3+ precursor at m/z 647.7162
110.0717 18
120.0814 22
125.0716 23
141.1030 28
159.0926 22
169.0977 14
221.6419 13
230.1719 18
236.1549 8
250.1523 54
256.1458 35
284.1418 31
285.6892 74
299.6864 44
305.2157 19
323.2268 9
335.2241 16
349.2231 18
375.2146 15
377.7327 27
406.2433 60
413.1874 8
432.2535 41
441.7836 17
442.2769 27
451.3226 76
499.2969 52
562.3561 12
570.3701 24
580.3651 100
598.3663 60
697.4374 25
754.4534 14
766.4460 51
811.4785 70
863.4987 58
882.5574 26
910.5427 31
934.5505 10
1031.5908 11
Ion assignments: y1 +K[+304.2071] (451.32), y2 +E (580.37), y3 +W (766.45), y4 +P (863.50), y4^2 (432.25), y6 +PA (1031.59), b1 +[+304.2071]-H (442.28), b1^2 (221.64), b2 +G (499.30), b2^2 (250.15), b3 +V (598.37), b3^2 (299.69), b4 +V (697.44), b4^2 (349.22), b5 +G (754.45), b5^2 (377.73), b6 +G (811.48), b6^2 (406.24), b7 +V (910.54), y2-H2O (562.36), y3-NH3^2 (375.21), a3 (570.37), a7 (882.56), int PA-CO (141.10), int PA (169.10), int PW-CO (256.15), int PW (284.14), int PWE (413.19), immonium H (110.07), immonium W (159.09), whole tag (305.22)
Best hit: [+304.2071]-HGVVGGVPAPWEK[+304.2071], 99%
Elemental formula: C78[13C]14H143N19[15N]4O22
Precursor error: +7.1 ppm
Bonds covered: 11 of 12
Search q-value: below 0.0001
Taxon: Mus musculus

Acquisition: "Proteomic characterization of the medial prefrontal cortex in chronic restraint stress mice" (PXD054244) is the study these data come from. The sample material stems from Mus musculus. Sample details: material: medial prefrontal cortex. Enzyme: trypsin. Recorded on Orbitrap Fusion Lumos.